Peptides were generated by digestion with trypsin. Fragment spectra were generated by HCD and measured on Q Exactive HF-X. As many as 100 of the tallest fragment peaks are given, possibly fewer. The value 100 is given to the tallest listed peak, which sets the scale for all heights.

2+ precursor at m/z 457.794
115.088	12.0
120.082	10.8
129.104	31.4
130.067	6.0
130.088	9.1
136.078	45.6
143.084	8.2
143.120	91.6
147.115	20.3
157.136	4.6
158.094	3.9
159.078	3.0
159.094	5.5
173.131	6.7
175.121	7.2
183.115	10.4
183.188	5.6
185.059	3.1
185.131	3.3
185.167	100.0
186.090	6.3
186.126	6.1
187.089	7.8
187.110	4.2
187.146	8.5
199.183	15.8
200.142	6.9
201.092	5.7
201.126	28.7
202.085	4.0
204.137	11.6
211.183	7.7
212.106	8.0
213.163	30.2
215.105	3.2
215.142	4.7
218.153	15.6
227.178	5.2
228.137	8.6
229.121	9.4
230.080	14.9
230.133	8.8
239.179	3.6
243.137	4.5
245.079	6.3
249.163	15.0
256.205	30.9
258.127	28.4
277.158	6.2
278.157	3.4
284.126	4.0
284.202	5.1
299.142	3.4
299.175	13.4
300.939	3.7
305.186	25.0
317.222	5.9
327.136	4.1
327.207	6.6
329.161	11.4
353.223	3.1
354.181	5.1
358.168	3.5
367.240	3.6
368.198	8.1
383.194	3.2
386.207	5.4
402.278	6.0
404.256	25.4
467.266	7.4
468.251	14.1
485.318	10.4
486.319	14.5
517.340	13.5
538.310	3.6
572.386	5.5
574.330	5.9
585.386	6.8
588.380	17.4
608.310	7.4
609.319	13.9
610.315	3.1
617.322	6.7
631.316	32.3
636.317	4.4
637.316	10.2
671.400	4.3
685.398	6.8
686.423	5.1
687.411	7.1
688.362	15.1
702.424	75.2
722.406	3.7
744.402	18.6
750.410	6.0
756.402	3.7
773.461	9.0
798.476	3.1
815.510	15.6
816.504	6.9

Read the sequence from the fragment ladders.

Precursor m/z 457.794, charge 2+, neutral mass 913.573 Da.

y ladder, starting at 19.018 for water plus a proton, read from the C-terminus:
y1 147.115: +128.097 = K
y2 218.153: +71.038 = A
y3 317.222: +99.069 = V
y4 404.256: +87.034 = S
y5 517.340: +113.084 = L/I
y6 588.380: +71.040 = A
y7 702.424: +114.044 = N
y8 815.510: +113.086 = L/I
Remaining mass between the last y ion and MH+: 99.07 = V

b ladder from the N-terminus, baseline proton = 1.007:
b2 213.163: +212.156 = maybe L/I + V; order not shown
b3 327.207: +114.044 = N

The peptide in the match is VLNAISVAK, at 913.560 Da by calculation. The ladders do not distinguish L from I.

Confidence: 99%
Assigned peaks:
  147.115 y1
  218.153 y2
  317.222 y3
  404.256 y4
  517.340 y5
  588.380 y6
  702.424 y7
  815.510 y8
  213.163 b2
  327.207 b3
  129.104 y1-H2O
  130.088 y1-NH3
  200.142 y2-H2O
  201.126 y2-NH3
  685.398 y7-NH3
  798.476 y8-NH3
  185.167 a2
  299.175 int LNA
  386.207 int NAIS